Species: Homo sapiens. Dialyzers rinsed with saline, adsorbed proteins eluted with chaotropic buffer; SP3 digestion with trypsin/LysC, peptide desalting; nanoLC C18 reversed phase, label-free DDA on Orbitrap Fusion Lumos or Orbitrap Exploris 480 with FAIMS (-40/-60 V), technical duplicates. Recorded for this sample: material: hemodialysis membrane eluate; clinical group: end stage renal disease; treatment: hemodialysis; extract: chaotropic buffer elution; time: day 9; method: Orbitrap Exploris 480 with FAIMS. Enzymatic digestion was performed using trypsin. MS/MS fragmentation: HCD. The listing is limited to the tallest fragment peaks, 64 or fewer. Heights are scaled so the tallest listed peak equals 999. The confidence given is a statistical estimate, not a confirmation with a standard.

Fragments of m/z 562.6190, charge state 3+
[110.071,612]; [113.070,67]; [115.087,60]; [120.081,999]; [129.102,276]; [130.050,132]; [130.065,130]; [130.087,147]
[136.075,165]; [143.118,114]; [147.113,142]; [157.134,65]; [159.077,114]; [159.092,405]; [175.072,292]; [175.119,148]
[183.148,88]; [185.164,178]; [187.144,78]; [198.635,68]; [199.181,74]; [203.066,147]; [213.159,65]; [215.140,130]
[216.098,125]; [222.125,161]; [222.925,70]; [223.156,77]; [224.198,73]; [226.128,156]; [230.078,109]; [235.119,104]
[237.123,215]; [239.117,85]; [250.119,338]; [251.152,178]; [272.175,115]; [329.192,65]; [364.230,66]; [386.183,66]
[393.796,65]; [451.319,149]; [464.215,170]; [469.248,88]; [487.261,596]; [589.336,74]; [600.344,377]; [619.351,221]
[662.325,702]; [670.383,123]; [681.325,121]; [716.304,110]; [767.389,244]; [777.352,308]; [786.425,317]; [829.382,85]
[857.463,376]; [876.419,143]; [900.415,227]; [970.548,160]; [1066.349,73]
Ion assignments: 110.071 imm. H, 120.081 imm. F, 159.092 imm. W, 175.072 a2, 175.119 y1, 203.066 b2, 216.098 internal SQ, 223.156 internal HL-CO, 251.152 internal HL, 272.175 y2, 386.183 internal FTH, 464.215 internal SQFT, 469.248 y4-H2O, 487.261 y4, 600.344 y5, 716.304 b6, 786.425 y6, 829.382 b7, 857.463 y7, 900.415 b8, 970.548 y8
Likeliest peptide: DSQFTHLAWINTPR
Reliability: secure, 99%
Modifications: none; Chemical formula: C76H112N22O22; Intensity explained: 50%; Cleavages seen: 8 of 13; Observed mass: 1684.835 Da; Cleavage: one end was not made by the enzyme